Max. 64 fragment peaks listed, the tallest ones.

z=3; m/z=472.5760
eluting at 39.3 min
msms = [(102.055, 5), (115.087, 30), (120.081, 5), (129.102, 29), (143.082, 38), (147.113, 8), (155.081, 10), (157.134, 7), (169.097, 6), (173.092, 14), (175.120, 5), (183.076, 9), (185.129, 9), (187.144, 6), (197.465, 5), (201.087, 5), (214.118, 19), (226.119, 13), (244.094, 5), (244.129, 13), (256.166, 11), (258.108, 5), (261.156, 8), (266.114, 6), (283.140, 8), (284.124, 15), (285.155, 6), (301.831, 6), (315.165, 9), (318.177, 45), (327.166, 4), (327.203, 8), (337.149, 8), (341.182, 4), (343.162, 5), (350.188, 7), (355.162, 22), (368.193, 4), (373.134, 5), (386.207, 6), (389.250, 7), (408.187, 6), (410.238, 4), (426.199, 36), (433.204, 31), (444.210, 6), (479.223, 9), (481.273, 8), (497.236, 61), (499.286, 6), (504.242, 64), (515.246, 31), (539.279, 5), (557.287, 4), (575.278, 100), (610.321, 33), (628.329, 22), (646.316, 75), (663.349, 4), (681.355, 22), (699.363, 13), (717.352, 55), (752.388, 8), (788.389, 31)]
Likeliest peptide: EATAAALAAAAADGNK [99%]
PTMs: none | Chemical formula: C58H98N18O23 | Monoisotopic mass: 1414.7052 Da | Precursor error: +0.7 ppm | Explained intensity: 85% | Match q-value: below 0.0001 | Species: Sordaria macrospora | Precursor neutral mass: 1414.706 Da
Fragment ions:
147.113  y1
261.156  y2
318.177  y3
433.204  y4
504.242  y5
575.278  y6
646.316  y7
717.352  y8
788.389  y9
201.087  b2
444.210  b5
515.246  b6
628.329  b7
699.363  b8
129.102  y1-H2O
244.129  y2-NH3
183.076  b2-H2O
284.124  b3-H2O
355.162  b4-H2O
426.199  b5-H2O
497.236  b6-H2O
610.321  b7-H2O
681.355  b8-H2O
752.388  b9-H2O
102.055  a1
173.092  a2
115.087  int AA-CO
143.082  int AA
157.134  int AL-CO
185.129  int AL
214.118  int AAA
244.094  int ADG
256.166  int AAL
258.108  int AAD
285.155  int AAAA
315.165  int ATAA
327.203  int AAAL

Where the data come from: This sample is of Sordaria macrospora origin. The sample: strain: R19027 (wild type); genotype: wild type; genome: PRJNA391581; material: mycelium; time: 7 days; medium: BMM liquid medium; method: trypsin digestion, pH 8. Peptides were produced with trypsin as the protease.